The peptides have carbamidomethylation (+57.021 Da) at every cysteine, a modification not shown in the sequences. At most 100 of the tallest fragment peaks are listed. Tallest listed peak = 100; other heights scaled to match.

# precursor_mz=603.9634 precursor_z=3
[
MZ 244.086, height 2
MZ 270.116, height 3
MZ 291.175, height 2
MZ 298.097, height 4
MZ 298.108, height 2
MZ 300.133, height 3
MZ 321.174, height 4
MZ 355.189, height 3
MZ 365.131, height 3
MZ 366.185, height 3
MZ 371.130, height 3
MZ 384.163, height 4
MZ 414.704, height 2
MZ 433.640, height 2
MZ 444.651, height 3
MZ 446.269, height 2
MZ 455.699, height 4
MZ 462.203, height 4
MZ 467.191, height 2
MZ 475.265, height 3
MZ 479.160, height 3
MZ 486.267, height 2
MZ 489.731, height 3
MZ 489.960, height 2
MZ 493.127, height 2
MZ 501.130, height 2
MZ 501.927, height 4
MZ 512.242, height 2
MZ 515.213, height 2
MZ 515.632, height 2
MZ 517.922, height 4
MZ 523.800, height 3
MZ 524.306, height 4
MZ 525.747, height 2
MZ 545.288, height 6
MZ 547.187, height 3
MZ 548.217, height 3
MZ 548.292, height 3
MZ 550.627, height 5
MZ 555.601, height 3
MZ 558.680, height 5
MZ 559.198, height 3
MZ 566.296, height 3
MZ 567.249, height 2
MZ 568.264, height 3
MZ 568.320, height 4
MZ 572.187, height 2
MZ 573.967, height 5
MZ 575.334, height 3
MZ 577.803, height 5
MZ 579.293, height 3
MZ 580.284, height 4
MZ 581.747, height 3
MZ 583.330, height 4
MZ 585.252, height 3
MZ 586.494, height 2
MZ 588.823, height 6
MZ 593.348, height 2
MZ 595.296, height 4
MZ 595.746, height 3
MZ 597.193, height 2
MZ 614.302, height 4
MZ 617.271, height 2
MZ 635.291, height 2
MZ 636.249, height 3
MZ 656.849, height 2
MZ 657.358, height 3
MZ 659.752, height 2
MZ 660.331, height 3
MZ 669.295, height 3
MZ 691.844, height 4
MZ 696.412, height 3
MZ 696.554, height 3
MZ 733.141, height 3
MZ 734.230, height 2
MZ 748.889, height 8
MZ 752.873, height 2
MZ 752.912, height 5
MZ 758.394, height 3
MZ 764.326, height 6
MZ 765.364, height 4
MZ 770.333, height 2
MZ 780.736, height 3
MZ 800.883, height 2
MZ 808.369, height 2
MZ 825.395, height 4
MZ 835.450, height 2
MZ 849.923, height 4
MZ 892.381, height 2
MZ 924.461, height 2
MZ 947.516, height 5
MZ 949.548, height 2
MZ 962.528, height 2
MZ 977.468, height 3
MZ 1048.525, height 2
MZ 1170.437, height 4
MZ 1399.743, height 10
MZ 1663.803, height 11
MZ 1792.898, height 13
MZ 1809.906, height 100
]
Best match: CHISHEVNHLHEGLK
Assignment confidence: 90%
Intensity explained: 40%
Bonds covered: 11 of 14
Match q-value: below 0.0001
Neutral mass: 1808.868 Da
Order not shown by the fragments: N8-H9, E12-L14
Fragment annotation: b2 (298.097), y4 (446.269), y9 2+ (523.800), y14 3+ (550.627), y5-NH3 (566.296), y5 (583.330), b10 2+ (614.302), b5-H2O (617.271), b5 (635.291), y11 2+ (656.849), y12-NH3 2+ (691.844), y6 (696.412), b6 (764.326), y8 (947.516), y12 (1399.743), b14 (1663.803), precursor (1809.906)

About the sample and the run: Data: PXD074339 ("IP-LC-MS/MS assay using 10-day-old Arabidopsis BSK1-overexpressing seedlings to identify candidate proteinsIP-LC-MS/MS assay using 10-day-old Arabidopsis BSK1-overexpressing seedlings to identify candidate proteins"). Biological source: Arabidopsis thaliana. Conditions of this sample: material: seedlings; time: 10 days; extract: anti-GFP immunoprecipitation. Proteins were subjected to digestion with trypsin. Spectra from timsTOF Pro, fragmentation method CID.